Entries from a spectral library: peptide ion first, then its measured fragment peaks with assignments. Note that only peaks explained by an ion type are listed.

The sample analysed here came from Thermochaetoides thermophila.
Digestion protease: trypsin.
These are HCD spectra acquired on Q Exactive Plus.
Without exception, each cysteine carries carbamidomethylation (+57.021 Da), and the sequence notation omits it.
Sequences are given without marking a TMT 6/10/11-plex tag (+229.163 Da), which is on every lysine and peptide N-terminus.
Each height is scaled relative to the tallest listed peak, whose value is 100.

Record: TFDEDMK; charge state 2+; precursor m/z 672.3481
230.170 <100> cleaved tag
303.222 <9> a1
331.217 <22> b1
376.275 <43> y1
478.287 <7> b2
507.315 <73> y2
593.312 <62> b3
622.341 <14> y3
663.336 <23> prec-H2O++
722.352 <12> b4
733.379 <6> y4-H2O
751.384 <45> y4
837.381 <78> b5
866.411 <21> y5
968.423 <16> b6
1013.480 <28> y6
Probability: 0.99